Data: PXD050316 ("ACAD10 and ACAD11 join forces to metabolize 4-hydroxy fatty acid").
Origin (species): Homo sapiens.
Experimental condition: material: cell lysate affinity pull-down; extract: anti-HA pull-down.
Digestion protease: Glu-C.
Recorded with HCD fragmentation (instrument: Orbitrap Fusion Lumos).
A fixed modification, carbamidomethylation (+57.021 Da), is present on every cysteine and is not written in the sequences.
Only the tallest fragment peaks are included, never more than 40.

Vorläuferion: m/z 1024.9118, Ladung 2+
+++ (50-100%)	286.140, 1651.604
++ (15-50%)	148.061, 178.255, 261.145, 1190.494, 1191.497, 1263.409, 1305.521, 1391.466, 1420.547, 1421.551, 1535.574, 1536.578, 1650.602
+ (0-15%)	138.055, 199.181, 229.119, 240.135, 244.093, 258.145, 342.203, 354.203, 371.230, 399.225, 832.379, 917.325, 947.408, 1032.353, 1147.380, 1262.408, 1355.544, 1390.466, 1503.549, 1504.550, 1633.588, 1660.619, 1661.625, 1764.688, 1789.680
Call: GDLLDDDDNEDRGDDQLE, 99%
Modifications: none; Mass error: +0.0 ppm; Precursor neutral mass: 2047.809 Da; Order not shown by the fragments: G1-L3, N9-E10, R12-D15
Identified fragments: 286.14 = b3 | 1651.60 = y14 iso1 | 1650.60 = y14 | 1536.58 = y13 iso1 | 261.15 = y2 | 1421.55 = y12 iso1 | 1535.57 = y13 | 1305.52 = y11 | 1191.50 = y10 iso1 | 1190.49 = y10 | 1420.55 = y12 | 148.06 = y1 | 1661.63 = b15 iso1 | 947.41 = y8 | 258.15 = a3 | 832.38 = y7 | 399.23 = b4 | 244.09 = internal NE | 229.12 = internal DL | 1355.54 = b12-H2O | 371.23 = a4 | 1633.59 = y14-NH3 | 342.20 = internal DLL | 1660.62 = b15